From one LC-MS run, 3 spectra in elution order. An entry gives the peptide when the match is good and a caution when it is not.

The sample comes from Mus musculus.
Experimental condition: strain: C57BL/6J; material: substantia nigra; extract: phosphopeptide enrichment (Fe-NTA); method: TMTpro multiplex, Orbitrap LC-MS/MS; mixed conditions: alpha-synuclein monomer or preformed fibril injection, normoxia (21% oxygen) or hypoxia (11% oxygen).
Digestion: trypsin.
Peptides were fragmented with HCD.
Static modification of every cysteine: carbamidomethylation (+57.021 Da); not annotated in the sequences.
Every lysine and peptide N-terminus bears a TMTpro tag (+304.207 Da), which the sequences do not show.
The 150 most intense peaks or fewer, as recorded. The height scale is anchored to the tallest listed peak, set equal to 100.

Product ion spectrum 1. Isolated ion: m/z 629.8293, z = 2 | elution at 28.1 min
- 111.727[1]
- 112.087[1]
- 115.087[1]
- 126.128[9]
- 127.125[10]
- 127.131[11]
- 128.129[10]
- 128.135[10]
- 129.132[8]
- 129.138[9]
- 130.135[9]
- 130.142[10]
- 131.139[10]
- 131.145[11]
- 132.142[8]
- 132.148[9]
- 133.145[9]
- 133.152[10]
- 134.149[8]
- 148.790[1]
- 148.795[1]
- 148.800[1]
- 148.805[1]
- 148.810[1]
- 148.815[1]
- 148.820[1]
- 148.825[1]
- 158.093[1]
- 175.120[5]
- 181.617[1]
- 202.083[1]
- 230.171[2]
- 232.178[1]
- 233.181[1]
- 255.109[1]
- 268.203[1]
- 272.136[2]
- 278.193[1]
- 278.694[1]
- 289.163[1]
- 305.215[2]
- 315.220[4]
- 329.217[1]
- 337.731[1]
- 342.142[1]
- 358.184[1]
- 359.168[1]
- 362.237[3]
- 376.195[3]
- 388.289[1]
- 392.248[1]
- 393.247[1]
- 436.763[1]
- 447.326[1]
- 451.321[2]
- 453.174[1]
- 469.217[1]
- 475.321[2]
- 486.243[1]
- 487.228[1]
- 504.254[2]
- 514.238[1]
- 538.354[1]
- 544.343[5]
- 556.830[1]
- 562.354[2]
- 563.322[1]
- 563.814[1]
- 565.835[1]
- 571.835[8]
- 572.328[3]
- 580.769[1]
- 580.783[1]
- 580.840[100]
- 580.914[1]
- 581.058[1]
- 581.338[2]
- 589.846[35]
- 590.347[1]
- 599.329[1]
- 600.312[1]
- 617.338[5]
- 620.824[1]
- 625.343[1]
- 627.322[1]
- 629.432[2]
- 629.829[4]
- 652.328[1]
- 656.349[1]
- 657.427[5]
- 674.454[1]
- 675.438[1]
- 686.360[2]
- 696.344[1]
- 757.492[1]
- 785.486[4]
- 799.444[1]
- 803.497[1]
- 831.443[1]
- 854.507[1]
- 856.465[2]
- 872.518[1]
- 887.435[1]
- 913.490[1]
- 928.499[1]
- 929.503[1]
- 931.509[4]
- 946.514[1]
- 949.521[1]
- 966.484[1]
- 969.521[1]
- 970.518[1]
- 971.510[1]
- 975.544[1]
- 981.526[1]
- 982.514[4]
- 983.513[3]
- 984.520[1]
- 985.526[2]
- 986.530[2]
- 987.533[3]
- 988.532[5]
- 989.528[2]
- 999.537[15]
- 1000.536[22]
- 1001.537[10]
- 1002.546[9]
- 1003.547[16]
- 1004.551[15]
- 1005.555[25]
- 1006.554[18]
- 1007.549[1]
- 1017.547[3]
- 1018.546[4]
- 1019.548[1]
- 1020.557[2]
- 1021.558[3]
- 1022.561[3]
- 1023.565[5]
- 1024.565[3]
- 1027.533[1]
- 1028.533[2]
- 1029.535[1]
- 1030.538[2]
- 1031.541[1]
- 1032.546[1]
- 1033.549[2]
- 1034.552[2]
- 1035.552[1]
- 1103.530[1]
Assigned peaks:
175.120: y1 +R
289.163: y2 +N
376.195: y3 +S
504.254: y4 +Q
617.338: y5 +L
362.237: b1 +G
475.321: b2 +L
158.093: y1-NH3
272.136: y2-NH3
358.184: y3-H2O
359.168: y3-NH3
486.243: y4-H2O
487.228: y4-NH3
599.329: y5-H2O
600.312: y5-NH3
686.360: y6-H3PO4
799.444: y7-H3PO4
544.343: b3-H3PO4
657.427: b4-H3PO4
785.486: b5-H3PO4
872.518: b6-H3PO4
447.326: a2
580.840: prec-H3PO4++
620.824: prec-H2O++
629.829: prec++
202.083: internal SN
112.087: R-NH3 immonium
305.215: whole tag
126.128: tag reporter
127.125: tag reporter
127.131: tag reporter
128.129: tag reporter
128.135: tag reporter
129.132: tag reporter
129.138: tag reporter
130.135: tag reporter
130.142: tag reporter
131.139: tag reporter
131.145: tag reporter
132.142: tag reporter
132.148: tag reporter
133.145: tag reporter
133.152: tag reporter
134.149: tag reporter
581.338: prec-H3PO4++ isotope
Suggested sequence: GLS[+79.9663]LQSNR (confidence 0.99)

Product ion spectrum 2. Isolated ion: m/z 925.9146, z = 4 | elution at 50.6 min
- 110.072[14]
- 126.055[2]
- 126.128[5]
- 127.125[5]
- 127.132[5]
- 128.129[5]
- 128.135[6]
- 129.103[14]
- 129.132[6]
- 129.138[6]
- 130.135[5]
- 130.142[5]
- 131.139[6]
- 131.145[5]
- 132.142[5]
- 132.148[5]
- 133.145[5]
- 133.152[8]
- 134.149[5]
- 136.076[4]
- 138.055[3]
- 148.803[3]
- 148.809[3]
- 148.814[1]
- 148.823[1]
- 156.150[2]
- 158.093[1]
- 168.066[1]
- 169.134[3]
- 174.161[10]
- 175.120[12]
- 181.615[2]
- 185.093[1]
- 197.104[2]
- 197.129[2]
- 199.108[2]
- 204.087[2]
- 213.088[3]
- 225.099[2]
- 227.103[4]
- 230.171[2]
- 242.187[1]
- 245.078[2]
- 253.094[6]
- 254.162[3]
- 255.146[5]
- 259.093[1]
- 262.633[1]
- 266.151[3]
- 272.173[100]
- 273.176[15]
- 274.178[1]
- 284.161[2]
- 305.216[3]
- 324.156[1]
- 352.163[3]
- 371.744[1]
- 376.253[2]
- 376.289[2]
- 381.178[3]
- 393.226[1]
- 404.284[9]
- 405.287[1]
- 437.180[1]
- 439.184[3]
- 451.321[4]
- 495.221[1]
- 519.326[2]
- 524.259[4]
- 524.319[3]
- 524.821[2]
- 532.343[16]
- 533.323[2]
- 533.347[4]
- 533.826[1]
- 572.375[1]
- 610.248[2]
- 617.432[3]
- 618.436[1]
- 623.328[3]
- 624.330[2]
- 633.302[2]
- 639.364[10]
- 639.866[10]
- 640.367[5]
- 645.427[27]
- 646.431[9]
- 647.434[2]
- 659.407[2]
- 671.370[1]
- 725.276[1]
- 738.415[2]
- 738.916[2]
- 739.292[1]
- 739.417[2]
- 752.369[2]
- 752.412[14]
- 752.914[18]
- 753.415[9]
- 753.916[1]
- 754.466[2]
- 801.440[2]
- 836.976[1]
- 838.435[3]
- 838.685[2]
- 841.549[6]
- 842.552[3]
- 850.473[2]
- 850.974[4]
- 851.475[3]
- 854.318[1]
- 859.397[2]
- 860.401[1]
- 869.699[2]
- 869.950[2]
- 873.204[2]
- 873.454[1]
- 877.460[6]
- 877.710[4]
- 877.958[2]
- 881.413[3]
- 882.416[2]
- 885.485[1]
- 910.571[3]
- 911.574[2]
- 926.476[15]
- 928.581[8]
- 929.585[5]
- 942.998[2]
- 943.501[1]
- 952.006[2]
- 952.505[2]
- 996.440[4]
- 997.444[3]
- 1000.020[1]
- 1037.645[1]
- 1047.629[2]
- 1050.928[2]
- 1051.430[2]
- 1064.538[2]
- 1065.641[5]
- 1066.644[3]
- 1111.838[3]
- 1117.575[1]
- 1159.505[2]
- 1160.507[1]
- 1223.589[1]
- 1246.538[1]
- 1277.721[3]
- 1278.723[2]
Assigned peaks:
175.120: y1 +R
272.173: y2 +P
524.259: y4 +HD
262.633: y4++
623.328: y5 +V
752.369: y6 +E
881.413: y7 +E
996.440: y8 +D
1159.505: y9 +Y
1246.538: y10 +S
404.284: b1 +V
532.343: b2 +Q
645.427: b3 +I
841.549: b5 +PV
928.581: b6 +S
1065.641: b7 +H
533.323: b7++
1277.721: b9 +PD
639.364: b9++
752.412: b11++ +PE
850.473: b13++ +PV
158.093: y1-NH3
254.162: y2-H2O
255.146: y2-NH3
910.571: b6-H2O
1047.629: b7-H2O
524.319: b7-H2O++
376.289: a1
617.432: a3
1037.645: a7
169.134: internal PV-CO
185.093: internal PD-CO
197.104: internal SH-CO
197.129: internal PV
199.108: internal PE-CO
213.088: internal PD
225.099: internal SH
227.103: internal PE
245.078: internal ED
253.094: internal HD
259.093: internal EE
266.151: internal PVS-H2O
284.161: internal PVS
324.156: internal PEP
352.163: internal VHD
437.180: internal SHPD
439.184: internal PDPE
495.221: internal EEVH
633.302: internal PVSHPD
110.072: H immonium
136.076: Y immonium
305.216: whole tag
126.128: tag reporter
127.125: tag reporter
127.132: tag reporter
128.129: tag reporter
128.135: tag reporter
129.132: tag reporter
129.138: tag reporter
130.135: tag reporter
130.142: tag reporter
131.139: tag reporter
131.145: tag reporter
132.142: tag reporter
132.148: tag reporter
133.145: tag reporter
133.152: tag reporter
134.149: tag reporter
273.176: y2 isotope
274.178: y2 2nd isotope
405.287: b1 isotope
524.821: b7-H2O++ isotope
533.347: b2 isotope
533.826: b7++ isotope
618.436: a3 isotope
624.330: y5 isotope
639.866: b9++ isotope
640.367: b9++ 2nd isotope
646.431: b3 isotope
647.434: b3 2nd isotope
752.914: b11++ isotope
753.415: b11++ 2nd isotope
753.916: b11++ 3rd isotope
842.552: b5 isotope
850.974: b13++ isotope
851.475: b13++ 2nd isotope
882.416: y7 isotope
911.574: b6-H2O isotope
929.585: b6 isotope
997.444: y8 isotope
1066.644: b7 isotope
1160.507: y9 isotope
1278.723: b9 isotope
Suggested sequence: VQIPVSHPDPEPVS[+79.9663]DNEDDSYDEEVHDPR (confidence 0.50); VQIPVSHPDPEPVSDNEDDS[+79.9663]YDEEVHDPR (confidence 0.40)

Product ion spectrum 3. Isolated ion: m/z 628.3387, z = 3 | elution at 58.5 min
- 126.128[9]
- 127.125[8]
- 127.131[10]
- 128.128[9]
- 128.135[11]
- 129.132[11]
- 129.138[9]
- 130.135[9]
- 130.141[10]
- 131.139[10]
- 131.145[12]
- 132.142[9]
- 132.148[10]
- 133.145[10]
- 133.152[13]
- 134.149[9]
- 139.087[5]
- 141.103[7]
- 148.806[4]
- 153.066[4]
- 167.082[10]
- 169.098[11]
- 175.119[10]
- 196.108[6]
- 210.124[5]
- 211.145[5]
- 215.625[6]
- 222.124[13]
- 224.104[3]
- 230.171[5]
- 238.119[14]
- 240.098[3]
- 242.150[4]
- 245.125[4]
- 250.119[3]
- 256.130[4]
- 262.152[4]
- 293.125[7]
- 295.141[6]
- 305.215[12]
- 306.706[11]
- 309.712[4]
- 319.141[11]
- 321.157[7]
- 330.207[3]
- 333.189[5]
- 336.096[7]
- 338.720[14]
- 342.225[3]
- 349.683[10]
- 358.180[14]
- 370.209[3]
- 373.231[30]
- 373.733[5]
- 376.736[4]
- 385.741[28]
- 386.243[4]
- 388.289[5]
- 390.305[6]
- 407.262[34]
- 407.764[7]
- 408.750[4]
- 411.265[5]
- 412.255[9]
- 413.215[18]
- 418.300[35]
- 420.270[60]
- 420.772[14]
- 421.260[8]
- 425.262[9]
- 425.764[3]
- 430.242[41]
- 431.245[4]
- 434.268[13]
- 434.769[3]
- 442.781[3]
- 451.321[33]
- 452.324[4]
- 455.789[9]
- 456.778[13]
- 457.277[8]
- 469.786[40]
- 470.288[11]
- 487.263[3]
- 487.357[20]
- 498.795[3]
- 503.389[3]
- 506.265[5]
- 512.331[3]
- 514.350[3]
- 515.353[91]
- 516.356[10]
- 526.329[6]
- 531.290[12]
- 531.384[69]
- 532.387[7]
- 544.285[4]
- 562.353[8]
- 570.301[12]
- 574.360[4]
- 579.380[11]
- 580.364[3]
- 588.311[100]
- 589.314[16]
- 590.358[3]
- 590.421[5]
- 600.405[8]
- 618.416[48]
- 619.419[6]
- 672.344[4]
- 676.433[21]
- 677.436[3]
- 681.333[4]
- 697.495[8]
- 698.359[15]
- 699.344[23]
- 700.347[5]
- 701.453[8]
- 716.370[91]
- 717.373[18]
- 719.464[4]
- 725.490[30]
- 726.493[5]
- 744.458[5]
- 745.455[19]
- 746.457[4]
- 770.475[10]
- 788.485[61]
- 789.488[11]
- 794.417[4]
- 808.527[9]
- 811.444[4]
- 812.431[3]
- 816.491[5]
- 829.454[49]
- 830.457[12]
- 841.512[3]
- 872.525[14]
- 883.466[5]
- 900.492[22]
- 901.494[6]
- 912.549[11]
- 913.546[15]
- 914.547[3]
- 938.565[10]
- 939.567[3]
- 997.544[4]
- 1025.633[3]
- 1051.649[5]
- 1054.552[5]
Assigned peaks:
175.119: y1 +R
262.152: y2 +S
333.189: y3 +A
430.242: y4 +P
215.625: y4++
531.290: y5 +T
588.311: y6 +G
716.370: y7 +Q
829.454: y8 +L
900.492: y9 +A
997.544: y10 +P
418.300: b1 +L
531.384: b2 +L
618.416: b3 +S
719.464: b4 +T
1054.552: b7 +S[+79.9663]PA
245.125: y2-NH3
413.215: y4-NH3
570.301: y6-H2O
698.359: y7-H2O
699.344: y7-NH3
349.683: y7-H2O++
811.444: y8-H2O
812.431: y8-NH3
883.466: y9-NH3
600.405: b3-H2O
701.453: b4-H2O
788.485: b5-H3PO4
390.305: a1
503.389: a2
590.421: a3
141.103: internal PA-CO
169.098: internal PA
238.119: internal GTP-H2O
242.150: internal LQ
256.130: internal GTP
336.096: internal S[+79.9663]PA
370.209: internal ALQG
305.215: whole tag
126.128: tag reporter
127.125: tag reporter
127.131: tag reporter
128.128: tag reporter
128.135: tag reporter
129.132: tag reporter
129.138: tag reporter
130.135: tag reporter
130.141: tag reporter
131.139: tag reporter
131.145: tag reporter
132.142: tag reporter
132.148: tag reporter
133.145: tag reporter
133.152: tag reporter
134.149: tag reporter
431.245: y4 isotope
532.387: b2 isotope
589.314: y6 isotope
619.419: b3 isotope
700.347: y7-NH3 isotope
717.373: y7 isotope
789.488: b5-H3PO4 isotope
830.457: y8 isotope
901.494: y9 isotope
Suggested sequence: LLSTS[+79.9663]PALQGTPASR (confidence 0.99)